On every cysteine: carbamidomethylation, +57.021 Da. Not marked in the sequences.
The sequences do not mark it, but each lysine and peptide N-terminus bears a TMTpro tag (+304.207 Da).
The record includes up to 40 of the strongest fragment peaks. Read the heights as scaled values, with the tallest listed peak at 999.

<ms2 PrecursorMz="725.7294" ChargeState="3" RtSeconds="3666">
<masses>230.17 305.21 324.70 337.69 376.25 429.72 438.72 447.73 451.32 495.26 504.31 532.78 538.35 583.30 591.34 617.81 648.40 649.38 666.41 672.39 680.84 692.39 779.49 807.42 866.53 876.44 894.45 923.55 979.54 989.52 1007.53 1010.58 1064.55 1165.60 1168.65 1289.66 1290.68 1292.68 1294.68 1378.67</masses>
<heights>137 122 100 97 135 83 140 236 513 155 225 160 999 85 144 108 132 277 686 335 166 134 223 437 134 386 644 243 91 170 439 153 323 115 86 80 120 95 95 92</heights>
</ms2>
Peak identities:
- tag ion, 305.21
- y3-H2O^2+, 324.70
- b1, 376.25
- y1, 451.32
- b2, 504.31
- y2, 538.35
- b3, 591.34
- y3-H2O, 648.40
- y3-NH3, 649.38
- y3, 666.41
- b4, 692.39
- y4, 779.49
- b5, 807.42
- y5, 866.53
- b6-H2O, 876.44
- b6, 894.45
- y6, 923.55
- a7, 979.54
- b7-H2O, 989.52
- b7, 1007.53
- y7, 1010.58
- b8, 1064.55
- b9, 1165.60
- y9, 1168.65
- b12-H2O, 1378.67
Best candidate: AQSTDSLGTSGSLQSK
Posterior probability: 0.99
Modifications: only the fixed ones; Theoretical neutral mass: 2174.1676 Da; Precursor mass error: -0.6 ppm; Backbone bonds with an ion: 15 of 15; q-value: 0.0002; Protein: Rab GTPase-binding effector protein 1 (RABEP1, Q15276)

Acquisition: In terms of species, the sample is from Homo sapiens. Recorded for this sample: strain: GSC456; material: glioblastoma stem cells; health: glioblastoma; fraction: 04. Proteins were digested with trypsin. Tandem mass spectra were obtained on Orbitrap Fusion Lumos by means of HCD fragmentation.